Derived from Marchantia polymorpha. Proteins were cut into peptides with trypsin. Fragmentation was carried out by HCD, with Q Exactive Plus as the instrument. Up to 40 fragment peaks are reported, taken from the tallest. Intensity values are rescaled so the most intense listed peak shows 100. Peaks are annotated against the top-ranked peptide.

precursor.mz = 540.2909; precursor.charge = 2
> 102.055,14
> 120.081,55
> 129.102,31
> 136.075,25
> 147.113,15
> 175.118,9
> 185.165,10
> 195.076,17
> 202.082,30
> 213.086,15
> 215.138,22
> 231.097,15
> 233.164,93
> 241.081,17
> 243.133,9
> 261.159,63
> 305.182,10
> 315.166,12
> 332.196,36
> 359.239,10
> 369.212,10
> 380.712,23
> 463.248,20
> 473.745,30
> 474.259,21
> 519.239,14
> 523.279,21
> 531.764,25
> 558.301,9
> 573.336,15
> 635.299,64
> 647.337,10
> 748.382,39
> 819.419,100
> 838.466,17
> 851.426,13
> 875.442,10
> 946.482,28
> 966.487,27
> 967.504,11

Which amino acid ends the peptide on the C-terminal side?
K (lysine).

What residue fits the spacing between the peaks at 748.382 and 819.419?
gap=71.037; residue=alanine (A); residue mass=71.037

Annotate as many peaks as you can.
120.081 imm F | 129.102 y1-H2O | 147.113 y1 | 233.164 a2 | 261.159 b2 | 305.182 y3 | 332.196 b3 | 463.248 y5 | 635.299 y7 | 748.382 y8 | 819.419 y9 | 966.487 y10

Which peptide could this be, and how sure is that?
IFAIGDSAGTK (0.99)

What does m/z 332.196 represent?
m/z: 332.196 | Ion: b3 | Description: the first 3 residues (IFA), charge 1+

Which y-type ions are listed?
y1, y3, y5, y7, y8, y9 and y10.

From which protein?
demethylphylloquinone reductase (Mp_3g24790, A0AAF6B4G7), residues 429 to 439.